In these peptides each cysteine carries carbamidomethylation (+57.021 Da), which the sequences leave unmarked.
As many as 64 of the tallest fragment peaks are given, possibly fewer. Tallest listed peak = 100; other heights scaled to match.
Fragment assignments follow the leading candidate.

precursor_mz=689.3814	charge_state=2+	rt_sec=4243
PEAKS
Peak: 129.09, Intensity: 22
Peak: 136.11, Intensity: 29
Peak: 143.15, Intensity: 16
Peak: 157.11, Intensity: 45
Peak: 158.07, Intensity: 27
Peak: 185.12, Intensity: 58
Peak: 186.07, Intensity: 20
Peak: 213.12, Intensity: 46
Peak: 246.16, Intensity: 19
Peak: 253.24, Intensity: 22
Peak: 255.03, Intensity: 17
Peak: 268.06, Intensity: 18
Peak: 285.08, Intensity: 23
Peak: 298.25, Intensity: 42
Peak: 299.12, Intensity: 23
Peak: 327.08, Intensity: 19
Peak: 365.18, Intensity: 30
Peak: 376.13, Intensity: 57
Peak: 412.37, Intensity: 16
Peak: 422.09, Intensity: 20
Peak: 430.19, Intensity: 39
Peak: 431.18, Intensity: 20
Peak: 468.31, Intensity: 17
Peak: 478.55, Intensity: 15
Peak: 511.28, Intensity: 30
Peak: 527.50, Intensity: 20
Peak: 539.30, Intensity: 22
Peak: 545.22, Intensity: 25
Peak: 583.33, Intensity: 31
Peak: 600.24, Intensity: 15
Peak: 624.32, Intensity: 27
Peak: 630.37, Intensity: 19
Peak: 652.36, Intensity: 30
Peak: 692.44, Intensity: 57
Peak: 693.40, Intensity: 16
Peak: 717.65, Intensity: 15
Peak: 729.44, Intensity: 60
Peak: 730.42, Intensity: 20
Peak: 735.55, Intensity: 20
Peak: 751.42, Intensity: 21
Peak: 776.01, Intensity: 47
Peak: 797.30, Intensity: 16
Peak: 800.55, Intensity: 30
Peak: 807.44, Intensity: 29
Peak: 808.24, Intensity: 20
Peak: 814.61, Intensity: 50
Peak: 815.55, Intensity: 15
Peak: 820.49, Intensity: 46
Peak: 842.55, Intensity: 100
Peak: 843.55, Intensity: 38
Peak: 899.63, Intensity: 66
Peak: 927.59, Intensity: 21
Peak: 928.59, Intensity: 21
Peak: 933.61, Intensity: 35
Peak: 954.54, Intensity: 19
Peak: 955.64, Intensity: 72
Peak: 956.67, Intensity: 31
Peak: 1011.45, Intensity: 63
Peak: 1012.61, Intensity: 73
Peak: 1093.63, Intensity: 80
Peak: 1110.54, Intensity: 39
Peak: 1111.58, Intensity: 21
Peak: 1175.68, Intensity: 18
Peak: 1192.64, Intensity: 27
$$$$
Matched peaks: 185.12 -> y1, 298.25 -> y2, 820.49 -> y6, 933.61 -> y7, 1093.63 -> y8, 1192.64 -> y9, 186.07 -> b2, 285.08 -> b3, 268.06 -> b3-NH3, 1175.68 -> b10-H2O or y9-NH3, 136.11 -> immonium Y
Sequence: NAVCIFYLVLR(+10) - very strong, 99%
Modifications: a heavy SILAC label on R11
Explained intensity: 19%
Measured neutral mass: 1376.748 Da

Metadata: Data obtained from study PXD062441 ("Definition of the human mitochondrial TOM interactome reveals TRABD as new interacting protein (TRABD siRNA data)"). The biological source of the sample is Homo sapiens. The protease here was trypsin. Acquired on Orbitrap Ascend with HCD. The fragment scans are low resolution (about ±0.5 m/z).